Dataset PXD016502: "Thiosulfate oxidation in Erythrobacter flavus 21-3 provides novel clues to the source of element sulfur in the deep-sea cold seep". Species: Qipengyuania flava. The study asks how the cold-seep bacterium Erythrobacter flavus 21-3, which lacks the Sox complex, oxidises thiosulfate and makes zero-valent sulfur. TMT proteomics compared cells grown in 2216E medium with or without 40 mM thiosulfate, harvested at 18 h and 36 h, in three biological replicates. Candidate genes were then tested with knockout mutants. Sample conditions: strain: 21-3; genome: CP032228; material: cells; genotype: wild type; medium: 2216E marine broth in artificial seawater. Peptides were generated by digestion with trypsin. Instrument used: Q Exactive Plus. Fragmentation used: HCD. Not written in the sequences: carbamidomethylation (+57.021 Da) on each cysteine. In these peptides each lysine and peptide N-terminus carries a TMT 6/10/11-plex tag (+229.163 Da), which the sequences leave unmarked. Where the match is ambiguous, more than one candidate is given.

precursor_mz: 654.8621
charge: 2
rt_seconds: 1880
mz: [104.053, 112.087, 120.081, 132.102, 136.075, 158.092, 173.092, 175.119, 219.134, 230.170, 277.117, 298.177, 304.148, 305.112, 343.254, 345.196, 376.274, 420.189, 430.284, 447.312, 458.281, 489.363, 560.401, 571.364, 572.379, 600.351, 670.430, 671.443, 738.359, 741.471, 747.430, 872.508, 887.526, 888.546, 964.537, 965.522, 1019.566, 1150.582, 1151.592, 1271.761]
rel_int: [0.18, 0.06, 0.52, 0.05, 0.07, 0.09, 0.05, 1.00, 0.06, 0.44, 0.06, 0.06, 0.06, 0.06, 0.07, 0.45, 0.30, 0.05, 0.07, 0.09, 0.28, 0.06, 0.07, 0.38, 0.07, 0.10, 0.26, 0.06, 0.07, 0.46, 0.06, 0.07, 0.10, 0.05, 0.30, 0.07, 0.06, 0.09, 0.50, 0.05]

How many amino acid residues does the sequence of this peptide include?
The peptide has 9 residues.

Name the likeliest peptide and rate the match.
DLLVAMFDR
Certainty: 99%

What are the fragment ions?
- Imm-M, 104.053
- Imm-R-NH3, 112.087
- Imm-F, 120.081
- y1-NH3, 158.092
- y1, 175.119
- tag ion, 230.170
- b1, 345.196
- y3-NH3, 420.189
- a2, 430.284
- b2, 458.281
- b3, 571.364
- b4, 670.430
- y6, 738.359
- b5, 741.471
- b6, 872.508
- y8, 964.537

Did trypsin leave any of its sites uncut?
Count: 0.